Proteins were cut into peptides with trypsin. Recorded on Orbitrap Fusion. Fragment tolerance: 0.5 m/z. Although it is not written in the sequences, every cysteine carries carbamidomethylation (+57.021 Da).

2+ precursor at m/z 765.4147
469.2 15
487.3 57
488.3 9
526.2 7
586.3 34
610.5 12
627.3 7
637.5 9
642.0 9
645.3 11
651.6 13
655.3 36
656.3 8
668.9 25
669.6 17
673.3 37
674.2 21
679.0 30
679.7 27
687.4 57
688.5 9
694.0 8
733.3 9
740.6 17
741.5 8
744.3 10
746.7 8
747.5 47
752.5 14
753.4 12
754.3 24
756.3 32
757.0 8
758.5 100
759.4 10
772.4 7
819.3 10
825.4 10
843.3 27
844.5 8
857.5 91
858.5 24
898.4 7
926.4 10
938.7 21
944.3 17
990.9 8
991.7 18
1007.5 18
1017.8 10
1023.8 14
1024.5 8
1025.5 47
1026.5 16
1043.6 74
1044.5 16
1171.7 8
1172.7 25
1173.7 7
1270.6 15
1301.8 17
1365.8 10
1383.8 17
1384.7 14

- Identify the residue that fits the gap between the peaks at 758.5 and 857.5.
  Delta = 99.0; match: valine (V) (residue mass 99.1).

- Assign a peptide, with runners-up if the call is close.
  EVEEWVATVQVLK
Est. probability: 0.99
Could also be: none close

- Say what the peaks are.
  b4-18 469.2
y4 487.3
y4 iso1 488.3
y5 586.3
a5 645.3
y11^2 651.6
b5-18 655.3
b5-18 iso1 656.3
b5 673.3
b5 iso1 674.2
y6 687.4
y6 iso1 688.5
b6-18 754.3
parent-18^2 756.3
y7 758.5
y7 iso1 759.4
b6 772.4
b7-18 825.4
b7 843.3
b7 iso1 844.5
y8 857.5
y8 iso1 858.5
b8-18 926.4
b8 944.3
b9-18 1025.5
b9-18 iso1 1026.5
y9 or b9 1043.6
b10 1171.7
y10 1172.7
y10 iso1 1173.7
b11 1270.6
y11 1301.8
b12-18 1365.8
b12 or y12-17 1383.8

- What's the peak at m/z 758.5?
  m/z: 758.5 | Ion: y7 | Description: the last 7 residues (ATVQVLK), charge 1+

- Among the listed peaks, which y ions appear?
  y4, y5, y6, y7, y8, y10 and y11.